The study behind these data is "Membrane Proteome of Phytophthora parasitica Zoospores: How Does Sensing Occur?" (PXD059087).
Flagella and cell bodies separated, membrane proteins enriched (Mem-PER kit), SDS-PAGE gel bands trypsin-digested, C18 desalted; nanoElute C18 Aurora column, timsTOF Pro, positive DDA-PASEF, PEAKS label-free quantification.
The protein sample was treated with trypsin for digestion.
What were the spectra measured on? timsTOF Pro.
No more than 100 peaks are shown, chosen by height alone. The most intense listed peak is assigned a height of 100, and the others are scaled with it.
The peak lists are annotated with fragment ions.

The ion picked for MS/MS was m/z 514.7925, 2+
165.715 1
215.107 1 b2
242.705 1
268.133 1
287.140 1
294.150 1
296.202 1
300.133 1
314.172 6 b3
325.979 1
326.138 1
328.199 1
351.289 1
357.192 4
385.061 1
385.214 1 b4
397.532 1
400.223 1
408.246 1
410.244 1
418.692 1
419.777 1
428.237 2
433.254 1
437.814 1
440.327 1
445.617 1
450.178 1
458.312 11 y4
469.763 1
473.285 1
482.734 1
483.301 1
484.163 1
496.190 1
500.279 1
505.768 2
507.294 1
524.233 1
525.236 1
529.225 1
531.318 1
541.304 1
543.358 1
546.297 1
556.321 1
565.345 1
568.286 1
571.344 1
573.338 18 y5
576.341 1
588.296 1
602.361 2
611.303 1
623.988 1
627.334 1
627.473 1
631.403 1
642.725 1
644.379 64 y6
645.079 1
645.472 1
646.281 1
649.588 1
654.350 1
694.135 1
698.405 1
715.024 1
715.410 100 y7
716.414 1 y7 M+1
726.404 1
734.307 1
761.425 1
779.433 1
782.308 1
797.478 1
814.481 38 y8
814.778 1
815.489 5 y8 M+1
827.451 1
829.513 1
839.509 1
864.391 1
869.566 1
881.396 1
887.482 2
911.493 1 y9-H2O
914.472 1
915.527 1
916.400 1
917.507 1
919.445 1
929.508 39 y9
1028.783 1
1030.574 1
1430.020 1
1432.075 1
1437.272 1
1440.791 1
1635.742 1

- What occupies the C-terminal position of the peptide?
  The residue is arginine (R).

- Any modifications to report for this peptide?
  Nope.

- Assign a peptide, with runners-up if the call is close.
  VDVAADGLIR (prob. 99%)

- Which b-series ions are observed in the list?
  b2, b3 and b4.